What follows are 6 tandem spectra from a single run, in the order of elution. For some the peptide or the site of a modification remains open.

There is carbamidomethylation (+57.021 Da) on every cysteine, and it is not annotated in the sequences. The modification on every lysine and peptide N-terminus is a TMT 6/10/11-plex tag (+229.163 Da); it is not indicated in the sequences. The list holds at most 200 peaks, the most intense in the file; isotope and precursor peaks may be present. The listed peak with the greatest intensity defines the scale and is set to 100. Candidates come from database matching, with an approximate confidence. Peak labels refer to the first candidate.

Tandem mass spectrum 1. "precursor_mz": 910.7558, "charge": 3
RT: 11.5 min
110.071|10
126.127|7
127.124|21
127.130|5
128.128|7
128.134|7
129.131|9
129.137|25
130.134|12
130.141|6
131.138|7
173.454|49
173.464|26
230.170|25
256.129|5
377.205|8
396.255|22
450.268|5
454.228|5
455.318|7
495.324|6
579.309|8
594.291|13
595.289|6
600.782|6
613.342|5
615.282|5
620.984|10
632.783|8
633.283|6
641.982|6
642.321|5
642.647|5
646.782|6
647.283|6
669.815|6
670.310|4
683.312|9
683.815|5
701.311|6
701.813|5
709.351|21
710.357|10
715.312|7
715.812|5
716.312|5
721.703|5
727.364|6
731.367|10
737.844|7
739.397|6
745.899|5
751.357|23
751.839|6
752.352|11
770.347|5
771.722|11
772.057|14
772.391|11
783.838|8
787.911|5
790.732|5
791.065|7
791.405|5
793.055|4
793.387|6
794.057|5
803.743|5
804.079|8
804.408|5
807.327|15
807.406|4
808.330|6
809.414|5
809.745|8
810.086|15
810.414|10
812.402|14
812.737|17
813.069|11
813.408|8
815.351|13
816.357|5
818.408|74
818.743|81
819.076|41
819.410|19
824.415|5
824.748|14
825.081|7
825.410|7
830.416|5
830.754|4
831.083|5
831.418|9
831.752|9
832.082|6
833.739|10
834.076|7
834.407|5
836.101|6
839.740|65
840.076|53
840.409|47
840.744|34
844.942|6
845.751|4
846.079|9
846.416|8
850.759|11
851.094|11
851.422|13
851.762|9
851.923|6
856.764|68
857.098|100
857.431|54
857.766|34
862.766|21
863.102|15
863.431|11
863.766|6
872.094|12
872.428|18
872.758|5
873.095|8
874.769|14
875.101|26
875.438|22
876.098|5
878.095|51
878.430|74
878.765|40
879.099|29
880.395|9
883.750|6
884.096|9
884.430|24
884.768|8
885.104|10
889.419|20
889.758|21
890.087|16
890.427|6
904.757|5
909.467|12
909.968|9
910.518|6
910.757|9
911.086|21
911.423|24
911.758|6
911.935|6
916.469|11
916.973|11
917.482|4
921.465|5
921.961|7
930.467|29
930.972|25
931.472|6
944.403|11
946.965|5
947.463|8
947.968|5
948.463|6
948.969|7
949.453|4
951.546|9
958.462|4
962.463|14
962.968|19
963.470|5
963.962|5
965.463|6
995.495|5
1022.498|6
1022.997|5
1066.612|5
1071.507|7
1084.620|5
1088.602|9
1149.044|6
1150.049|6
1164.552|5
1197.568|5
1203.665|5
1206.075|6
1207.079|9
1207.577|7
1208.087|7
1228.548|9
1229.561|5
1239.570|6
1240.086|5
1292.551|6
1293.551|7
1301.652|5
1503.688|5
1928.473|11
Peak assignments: 807.327 y8; 1301.652 y10; 958.462 y16^2+; 377.205 b1; 815.351 b5; 944.403 b6; 1292.551 b10; 646.782 b10^2+; 715.312 b11^2+; 783.838 b12^2+; 962.463 b13^2+; 256.129 y3-H3PO4; 709.351 y8-H3PO4; 1066.612 y9-H3PO4; 1203.665 y10-H3PO4; 739.397 y12-H3PO4^2+; 844.942 y15-H3PO4^2+; 949.453 y16-H2O^2+; 995.495 y18-H3PO4^2+; 450.268 b2-CH4SO; 579.309 b3-CH4SO; 751.357 b5-CH4SO; 880.395 b6-CH4SO; 1228.548 b10-CH4SO; 878.095 precursor-H3PO4^3+; 889.419 precursor-CH4SO^3+; 904.757 precursor-H2O^3+; 910.757 precursor^3+; 110.071 imm(H); 230.170 cleaved tag; 126.127 reporter ion; 127.124 reporter ion; 127.130 reporter ion; 128.128 reporter ion; 128.134 reporter ion; 129.131 reporter ion; 129.137 reporter ion; 130.134 reporter ion; 130.141 reporter ion; 131.138 reporter ion; 647.283 b10^2+ 13C; 710.357 y8-H3PO4 13C; 715.812 b11^2+ 13C; 716.312 b11^2+ 13C2; 808.330 y8 13C; 816.357 b5 13C; 878.430 precursor-H3PO4^3+ 13C; 878.765 precursor-H3PO4^3+ 13C2; 879.099 precursor-H3PO4^3+ 13C3; 889.758 precursor-CH4SO^3+ 13C; 890.087 precursor-CH4SO^3+ 13C2; 890.427 precursor-CH4SO^3+ 13C3; 911.086 precursor^3+ 13C; 911.423 precursor^3+ 13C2; 911.758 precursor^3+ 13C3; 962.968 b13^2+ 13C; 963.470 b13^2+ 13C2; 1229.561 b10-CH4SO 13C; 1293.551 b10 13C
Top hit: M[+15.9949]HEGDEGPGHHHKPGLGEGT[+79.9663]P
Assignment confidence: likely, 75%
Competing matches: something else (unlikely, 25%)

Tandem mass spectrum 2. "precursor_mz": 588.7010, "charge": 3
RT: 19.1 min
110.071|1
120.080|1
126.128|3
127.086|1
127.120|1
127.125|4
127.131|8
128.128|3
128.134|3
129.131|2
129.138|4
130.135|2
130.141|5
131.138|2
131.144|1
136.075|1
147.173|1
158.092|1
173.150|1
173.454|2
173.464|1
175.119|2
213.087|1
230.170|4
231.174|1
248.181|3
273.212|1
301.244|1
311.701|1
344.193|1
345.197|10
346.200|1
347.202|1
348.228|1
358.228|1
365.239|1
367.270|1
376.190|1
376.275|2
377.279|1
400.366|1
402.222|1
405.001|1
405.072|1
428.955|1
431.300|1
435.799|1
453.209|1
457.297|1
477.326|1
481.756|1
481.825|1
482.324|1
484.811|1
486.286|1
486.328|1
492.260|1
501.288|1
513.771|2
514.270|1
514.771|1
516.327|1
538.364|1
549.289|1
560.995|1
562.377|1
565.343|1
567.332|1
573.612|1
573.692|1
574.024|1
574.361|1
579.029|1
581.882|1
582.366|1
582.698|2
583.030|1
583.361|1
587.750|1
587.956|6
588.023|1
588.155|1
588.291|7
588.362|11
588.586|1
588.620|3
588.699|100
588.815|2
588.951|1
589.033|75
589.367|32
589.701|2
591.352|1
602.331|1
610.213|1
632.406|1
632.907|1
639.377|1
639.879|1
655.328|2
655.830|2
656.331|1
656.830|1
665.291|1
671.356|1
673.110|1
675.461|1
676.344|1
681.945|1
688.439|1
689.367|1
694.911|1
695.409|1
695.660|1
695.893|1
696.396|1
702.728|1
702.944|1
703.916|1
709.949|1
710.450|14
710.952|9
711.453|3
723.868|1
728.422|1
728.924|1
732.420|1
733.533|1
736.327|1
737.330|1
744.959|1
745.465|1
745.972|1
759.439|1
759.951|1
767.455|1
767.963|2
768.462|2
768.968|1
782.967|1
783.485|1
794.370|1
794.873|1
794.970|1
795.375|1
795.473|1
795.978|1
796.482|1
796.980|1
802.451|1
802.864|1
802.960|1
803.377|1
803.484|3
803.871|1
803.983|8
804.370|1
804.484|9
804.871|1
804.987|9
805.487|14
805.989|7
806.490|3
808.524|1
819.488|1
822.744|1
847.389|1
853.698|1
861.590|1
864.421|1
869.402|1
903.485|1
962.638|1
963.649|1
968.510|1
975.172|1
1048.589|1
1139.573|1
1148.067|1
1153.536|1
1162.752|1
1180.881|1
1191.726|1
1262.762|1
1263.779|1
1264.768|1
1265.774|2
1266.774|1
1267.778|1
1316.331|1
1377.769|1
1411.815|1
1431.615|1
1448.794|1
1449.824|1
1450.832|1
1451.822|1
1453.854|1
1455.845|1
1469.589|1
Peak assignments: 376.275 y1; 733.533 y2; 367.270 y2^2+; 861.590 y3; 431.300 y3^2+; 962.638 y4; 481.825 y4^2+; 538.364 y5^2+; 1162.752 y6; 581.882 y6^2+; 632.406 y7^2+; 681.945 y8^2+; 710.450 y9^2+; 345.197 b1; 402.222 b2; 501.288 b3; 602.331 b4; 689.367 b5; 802.451 b6; 694.911 b9^2+; 671.356 b5-H2O; 582.698 precursor-H2O^3+; 588.699 precursor^3+; 230.170 cleaved tag; 126.128 reporter ion; 127.120 reporter ion; 127.125 reporter ion; 127.131 reporter ion; 128.128 reporter ion; 128.134 reporter ion; 129.131 reporter ion; 129.138 reporter ion; 130.135 reporter ion; 130.141 reporter ion; 131.138 reporter ion; 131.144 reporter ion; 231.174 cleaved tag 13C; 346.200 b1 13C; 347.202 b1 13C2; 377.279 y1 13C; 482.324 y4^2+ 13C; 583.030 precursor-H2O^3+ 13C; 583.361 precursor-H2O^3+ 13C2; 589.033 precursor^3+ 13C; 589.367 precursor^3+ 13C2; 589.701 precursor^3+ 13C3; 632.907 y7^2+ 13C; 695.409 b9^2+ 13C; 710.952 y9^2+ 13C; 711.453 y9^2+ 13C2; 963.649 y4 13C
Top hit: N[+0.9840]GVTSLTQKK
Assignment confidence: confident, 99%
Chemical formula: C69[13C]12H141N16[15N]3O23
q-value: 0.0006

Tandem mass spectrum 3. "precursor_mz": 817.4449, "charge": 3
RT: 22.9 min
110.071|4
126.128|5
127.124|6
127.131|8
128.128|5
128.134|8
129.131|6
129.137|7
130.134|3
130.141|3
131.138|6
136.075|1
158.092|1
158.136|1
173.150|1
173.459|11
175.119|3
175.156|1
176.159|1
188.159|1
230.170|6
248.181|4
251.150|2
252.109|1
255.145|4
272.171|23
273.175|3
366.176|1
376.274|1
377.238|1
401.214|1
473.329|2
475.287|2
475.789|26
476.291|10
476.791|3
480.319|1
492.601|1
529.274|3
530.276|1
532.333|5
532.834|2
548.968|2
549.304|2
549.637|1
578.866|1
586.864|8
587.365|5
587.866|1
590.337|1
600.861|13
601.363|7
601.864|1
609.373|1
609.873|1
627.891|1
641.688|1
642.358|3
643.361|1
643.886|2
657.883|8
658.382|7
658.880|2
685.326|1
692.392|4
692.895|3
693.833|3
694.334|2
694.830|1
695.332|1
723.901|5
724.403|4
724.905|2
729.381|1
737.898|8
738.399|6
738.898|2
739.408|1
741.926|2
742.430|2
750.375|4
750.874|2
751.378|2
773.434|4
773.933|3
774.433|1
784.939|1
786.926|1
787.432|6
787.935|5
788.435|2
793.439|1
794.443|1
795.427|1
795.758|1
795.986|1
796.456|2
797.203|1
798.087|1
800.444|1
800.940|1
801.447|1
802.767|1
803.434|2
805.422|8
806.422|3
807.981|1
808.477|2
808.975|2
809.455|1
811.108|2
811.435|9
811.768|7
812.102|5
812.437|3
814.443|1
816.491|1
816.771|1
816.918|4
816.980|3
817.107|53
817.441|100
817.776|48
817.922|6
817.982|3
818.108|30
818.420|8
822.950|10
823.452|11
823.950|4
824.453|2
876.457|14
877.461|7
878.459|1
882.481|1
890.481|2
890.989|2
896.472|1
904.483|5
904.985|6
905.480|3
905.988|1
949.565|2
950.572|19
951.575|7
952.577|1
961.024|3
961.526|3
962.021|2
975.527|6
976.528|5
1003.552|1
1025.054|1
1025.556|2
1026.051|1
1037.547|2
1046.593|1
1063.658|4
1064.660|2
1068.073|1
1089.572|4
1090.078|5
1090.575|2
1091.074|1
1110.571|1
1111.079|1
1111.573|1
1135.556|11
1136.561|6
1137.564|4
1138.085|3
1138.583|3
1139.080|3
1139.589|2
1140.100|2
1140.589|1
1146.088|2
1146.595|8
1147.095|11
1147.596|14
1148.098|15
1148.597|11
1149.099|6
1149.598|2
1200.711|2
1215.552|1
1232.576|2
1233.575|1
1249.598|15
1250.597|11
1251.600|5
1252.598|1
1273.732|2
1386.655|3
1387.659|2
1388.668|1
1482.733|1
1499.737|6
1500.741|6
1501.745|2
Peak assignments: 175.119 y1; 272.171 y2; 401.214 y3; 529.274 y4; 642.358 y5; 805.422 y6; 876.457 y7; 975.527 y8; 1135.556 y9; 1249.598 y10; 1386.655 y11; 693.833 y11^2+; 1499.737 y12; 750.375 y12^2+; 377.238 b1; 950.572 b4; 475.789 b4^2+; 1063.658 b5; 532.333 b5^2+; 1200.711 b6; 600.861 b6^2+; 657.883 b7^2+; 737.898 b8^2+; 787.432 b9^2+; 822.950 b10^2+; 904.483 b11^2+; 961.024 b12^2+; 1025.054 b13^2+; 1089.572 b14^2+; 158.092 y1-NH3; 255.145 y2-NH3; 1232.576 y10-NH3; 685.326 y11-NH3^2+; 729.381 b8-NH3^2+; 814.443 b10-NH3^2+; 811.108 precursor-H2O^3+; 811.435 precursor-NH3^3+; 817.107 precursor^3+; 251.150 internal LH; 252.109 internal HN; 366.176 internal DLH; 110.071 imm(H); 136.075 imm(Y); 230.170 cleaved tag; 126.128 reporter ion; 127.124 reporter ion; 127.131 reporter ion; 128.128 reporter ion; 128.134 reporter ion; 129.131 reporter ion; 129.137 reporter ion; 130.134 reporter ion; 130.141 reporter ion; 131.138 reporter ion; 273.175 y2 13C; 476.291 b4^2+ 13C; 476.791 b4^2+ 13C2; 530.276 y4 13C; 532.834 b5^2+ 13C; 601.363 b6^2+ 13C; 601.864 b6^2+ 13C2; 643.361 y5 13C; 658.382 b7^2+ 13C; 658.880 b7^2+ 13C2; 694.334 y11^2+ 13C; 694.830 y11^2+ 13C2; 695.332 y11^2+ 13C3; 738.399 b8^2+ 13C; 738.898 b8^2+ 13C2; 750.874 y12^2+ 13C; 751.378 y12^2+ 13C2; 787.935 b9^2+ 13C; 788.435 b9^2+ 13C2; 806.422 y6 13C; 811.768 precursor-NH3^3+ 13C; 812.102 precursor-NH3^3+ 13C2; 812.437 precursor-NH3^3+ 13C3; 817.441 precursor^3+ 13C; 817.776 precursor^3+ 13C2; 818.108 precursor^3+ 13C3; 823.452 b10^2+ 13C; 823.950 b10^2+ 13C2; 824.453 b10^2+ 13C3; 877.461 y7 13C; 878.459 y7 13C2; 904.985 b11^2+ 13C; 905.480 b11^2+ 13C2; 905.988 b11^2+ 13C3; 951.575 b4 13C; 952.577 b4 13C2; 961.526 b12^2+ 13C; 962.021 b12^2+ 13C2; 976.528 y8 13C; 1025.556 b13^2+ 13C; 1026.051 b13^2+ 13C2; 1064.660 b5 13C; 1090.078 b14^2+ 13C; 1090.575 b14^2+ 13C2; 1091.074 b14^2+ 13C3; 1136.561 y9 13C; 1137.564 y9 13C2; 1233.575 y10-NH3 13C; 1250.597 y10 13C; 1251.600 y10 13C2; 1252.598 y10 13C3; 1387.659 y11 13C; 1388.668 y11 13C2; 1500.741 y12 13C; 1501.745 y12 13C2
Top hit: FKTDLHNCVAYIQEPR at M+1
Assignment confidence: confident, 99%
Chemical formula: C104[13C]8H175N27[15N]2O30S
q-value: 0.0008

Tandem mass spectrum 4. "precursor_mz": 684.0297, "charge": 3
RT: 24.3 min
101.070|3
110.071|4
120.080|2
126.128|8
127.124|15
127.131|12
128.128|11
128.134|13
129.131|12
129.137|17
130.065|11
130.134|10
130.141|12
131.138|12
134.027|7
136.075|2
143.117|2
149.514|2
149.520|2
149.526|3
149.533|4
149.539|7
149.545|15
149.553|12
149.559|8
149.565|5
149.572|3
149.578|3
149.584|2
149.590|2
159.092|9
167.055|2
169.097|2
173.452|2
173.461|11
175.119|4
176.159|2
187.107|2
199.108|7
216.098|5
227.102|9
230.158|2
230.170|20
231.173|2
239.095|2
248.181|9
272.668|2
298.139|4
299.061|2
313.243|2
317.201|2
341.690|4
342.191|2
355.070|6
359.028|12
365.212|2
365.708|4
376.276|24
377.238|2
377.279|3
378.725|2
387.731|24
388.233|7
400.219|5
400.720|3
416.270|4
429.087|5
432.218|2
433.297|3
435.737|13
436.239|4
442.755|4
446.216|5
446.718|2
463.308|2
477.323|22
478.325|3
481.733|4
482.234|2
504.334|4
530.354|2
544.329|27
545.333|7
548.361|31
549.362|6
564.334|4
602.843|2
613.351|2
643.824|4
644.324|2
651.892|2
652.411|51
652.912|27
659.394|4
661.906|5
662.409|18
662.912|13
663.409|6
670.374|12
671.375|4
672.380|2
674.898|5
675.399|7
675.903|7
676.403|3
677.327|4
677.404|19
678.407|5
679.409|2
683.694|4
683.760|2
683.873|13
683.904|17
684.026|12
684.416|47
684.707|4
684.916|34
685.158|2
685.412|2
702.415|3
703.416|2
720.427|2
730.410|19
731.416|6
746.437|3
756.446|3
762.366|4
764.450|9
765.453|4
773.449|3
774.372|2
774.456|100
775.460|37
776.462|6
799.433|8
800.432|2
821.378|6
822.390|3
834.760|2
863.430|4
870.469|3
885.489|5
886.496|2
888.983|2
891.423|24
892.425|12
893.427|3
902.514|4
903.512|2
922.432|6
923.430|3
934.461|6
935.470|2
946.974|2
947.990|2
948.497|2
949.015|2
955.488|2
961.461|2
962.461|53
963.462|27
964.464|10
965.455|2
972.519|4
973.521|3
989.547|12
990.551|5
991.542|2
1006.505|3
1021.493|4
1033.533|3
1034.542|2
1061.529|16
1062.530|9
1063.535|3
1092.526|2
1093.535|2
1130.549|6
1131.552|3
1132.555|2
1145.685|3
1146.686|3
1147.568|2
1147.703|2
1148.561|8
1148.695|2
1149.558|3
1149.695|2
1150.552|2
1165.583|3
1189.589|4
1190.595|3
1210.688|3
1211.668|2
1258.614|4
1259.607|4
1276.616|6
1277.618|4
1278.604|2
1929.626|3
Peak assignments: none
Top hit: no confident match

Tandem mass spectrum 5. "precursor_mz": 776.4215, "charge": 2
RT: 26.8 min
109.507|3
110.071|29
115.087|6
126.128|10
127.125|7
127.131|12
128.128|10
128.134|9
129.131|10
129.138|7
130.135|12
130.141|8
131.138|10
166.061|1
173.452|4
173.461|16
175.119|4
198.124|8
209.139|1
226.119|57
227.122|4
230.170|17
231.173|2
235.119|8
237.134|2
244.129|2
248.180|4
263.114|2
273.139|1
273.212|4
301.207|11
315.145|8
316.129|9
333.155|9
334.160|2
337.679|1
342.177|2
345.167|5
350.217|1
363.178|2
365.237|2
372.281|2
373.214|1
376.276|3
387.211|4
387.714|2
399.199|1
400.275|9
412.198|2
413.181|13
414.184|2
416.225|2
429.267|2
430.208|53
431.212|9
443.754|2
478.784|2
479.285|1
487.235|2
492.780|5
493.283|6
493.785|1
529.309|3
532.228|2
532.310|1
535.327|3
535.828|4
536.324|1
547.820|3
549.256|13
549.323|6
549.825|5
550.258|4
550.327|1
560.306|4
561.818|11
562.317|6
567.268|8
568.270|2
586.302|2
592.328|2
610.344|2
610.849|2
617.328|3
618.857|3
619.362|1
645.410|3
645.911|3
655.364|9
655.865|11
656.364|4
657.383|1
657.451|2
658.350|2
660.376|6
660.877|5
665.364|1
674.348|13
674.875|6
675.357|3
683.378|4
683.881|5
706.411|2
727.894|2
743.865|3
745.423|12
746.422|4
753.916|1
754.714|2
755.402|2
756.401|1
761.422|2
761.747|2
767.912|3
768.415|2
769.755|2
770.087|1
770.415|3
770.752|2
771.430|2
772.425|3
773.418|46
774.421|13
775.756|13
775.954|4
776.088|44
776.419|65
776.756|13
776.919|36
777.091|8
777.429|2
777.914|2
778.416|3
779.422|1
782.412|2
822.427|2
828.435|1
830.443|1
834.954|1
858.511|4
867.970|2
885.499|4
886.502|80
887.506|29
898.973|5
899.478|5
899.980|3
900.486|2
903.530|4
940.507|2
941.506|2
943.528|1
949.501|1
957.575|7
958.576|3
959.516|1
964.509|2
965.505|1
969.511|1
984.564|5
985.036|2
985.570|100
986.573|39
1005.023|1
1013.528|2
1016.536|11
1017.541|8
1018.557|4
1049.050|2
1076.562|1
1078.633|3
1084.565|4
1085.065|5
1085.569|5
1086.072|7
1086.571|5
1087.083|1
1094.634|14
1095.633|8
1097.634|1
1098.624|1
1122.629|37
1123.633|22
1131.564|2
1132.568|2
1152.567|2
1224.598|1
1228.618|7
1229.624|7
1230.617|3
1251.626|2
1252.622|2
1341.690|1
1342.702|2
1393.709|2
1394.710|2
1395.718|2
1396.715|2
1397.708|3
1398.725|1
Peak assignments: 333.155 y2; 430.208 y3; 567.268 y4; 1152.567 y10; 1251.626 y11; 301.207 b1; 400.275 b2; 560.306 b3; 617.328 b4; 674.348 b5; 773.418 b6; 886.502 b7; 985.570 b8; 1122.629 b9; 561.818 b9^2+; 610.344 b10^2+; 315.145 y2-H2O; 316.129 y2-NH3; 412.198 y3-H2O; 413.181 y3-NH3; 549.256 y4-H2O; 755.402 b6-H2O; 665.364 b11-H2O^2+; 273.212 a1; 372.281 a2; 532.310 a3; 745.423 a6; 858.511 a7; 957.575 a8; 1094.634 a9; 767.912 precursor-NH3^2+; 776.419 precursor^2+; 198.124 internal PQ-CO; 209.139 internal VH-CO; 226.119 internal PQ; 235.119 internal HP; 237.134 internal VH; 350.217 internal LVH; 363.178 internal HPQ; 110.071 imm(H); 230.170 cleaved tag; 126.128 reporter ion; 127.125 reporter ion; 127.131 reporter ion; 128.128 reporter ion; 128.134 reporter ion; 129.131 reporter ion; 129.138 reporter ion; 130.135 reporter ion; 130.141 reporter ion; 131.138 reporter ion; 227.122 internal PQ 13C; 231.173 cleaved tag 13C; 334.160 y2 13C; 414.184 y3-NH3 13C; 431.212 y3 13C; 550.258 y4-H2O 13C; 562.317 b9^2+ 13C; 568.270 y4 13C; 610.849 b10^2+ 13C; 675.357 b5 13C; 746.422 a6 13C; 756.401 b6-H2O 13C; 768.415 precursor-NH3^2+ 13C; 774.421 b6 13C; 776.919 precursor^2+ 13C; 887.506 b7 13C; 958.576 a8 13C; 986.573 b8 13C; 1095.633 a9 13C; 1123.633 b9 13C; 1252.622 y11 13C
Top hit: AVCGGVLVHPQW
Assignment confidence: confident, 99%
Chemical formula: C68[13C]4H111N18[15N]O17S
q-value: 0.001

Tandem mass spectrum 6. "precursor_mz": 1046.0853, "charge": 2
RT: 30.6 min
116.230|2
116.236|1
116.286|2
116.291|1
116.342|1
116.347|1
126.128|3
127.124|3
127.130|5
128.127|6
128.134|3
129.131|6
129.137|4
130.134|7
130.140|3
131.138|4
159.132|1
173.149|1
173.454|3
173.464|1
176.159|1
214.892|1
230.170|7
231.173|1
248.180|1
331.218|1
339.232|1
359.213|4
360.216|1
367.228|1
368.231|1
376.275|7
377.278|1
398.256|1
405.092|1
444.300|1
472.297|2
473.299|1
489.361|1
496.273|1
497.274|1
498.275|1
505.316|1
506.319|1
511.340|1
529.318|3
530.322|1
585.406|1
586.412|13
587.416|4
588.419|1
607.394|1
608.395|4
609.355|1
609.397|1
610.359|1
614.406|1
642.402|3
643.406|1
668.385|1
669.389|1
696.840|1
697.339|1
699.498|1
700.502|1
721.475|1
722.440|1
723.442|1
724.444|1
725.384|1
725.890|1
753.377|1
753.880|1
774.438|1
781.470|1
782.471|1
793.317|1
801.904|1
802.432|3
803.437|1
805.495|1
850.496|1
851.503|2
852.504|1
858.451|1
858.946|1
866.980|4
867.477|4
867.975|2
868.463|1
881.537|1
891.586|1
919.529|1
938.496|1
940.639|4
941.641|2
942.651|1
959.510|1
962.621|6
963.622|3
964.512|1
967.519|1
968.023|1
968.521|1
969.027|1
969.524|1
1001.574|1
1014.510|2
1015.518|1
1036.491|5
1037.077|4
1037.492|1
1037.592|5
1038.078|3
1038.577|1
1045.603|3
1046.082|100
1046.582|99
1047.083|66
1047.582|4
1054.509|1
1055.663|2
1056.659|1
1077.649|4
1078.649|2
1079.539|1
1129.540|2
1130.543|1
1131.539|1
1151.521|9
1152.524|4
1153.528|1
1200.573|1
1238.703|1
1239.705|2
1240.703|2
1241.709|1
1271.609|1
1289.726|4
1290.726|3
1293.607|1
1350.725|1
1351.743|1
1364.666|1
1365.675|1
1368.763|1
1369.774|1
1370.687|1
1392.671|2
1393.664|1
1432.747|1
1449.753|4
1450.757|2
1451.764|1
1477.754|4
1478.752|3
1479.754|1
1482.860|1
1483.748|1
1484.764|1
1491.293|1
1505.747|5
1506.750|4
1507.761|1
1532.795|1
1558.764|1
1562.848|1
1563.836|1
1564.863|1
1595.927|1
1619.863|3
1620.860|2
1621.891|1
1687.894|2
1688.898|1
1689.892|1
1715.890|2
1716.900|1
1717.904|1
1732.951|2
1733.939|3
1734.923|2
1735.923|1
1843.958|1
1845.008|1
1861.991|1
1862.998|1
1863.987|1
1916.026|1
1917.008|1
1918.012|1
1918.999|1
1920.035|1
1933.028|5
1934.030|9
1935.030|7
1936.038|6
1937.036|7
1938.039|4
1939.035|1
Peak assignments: none
Top hit: unassigned

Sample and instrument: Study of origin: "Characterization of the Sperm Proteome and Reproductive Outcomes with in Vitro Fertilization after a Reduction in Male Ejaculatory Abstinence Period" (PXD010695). Material from Homo sapiens was analysed. The protease here was trypsin. Acquired on Orbitrap Fusion with HCD.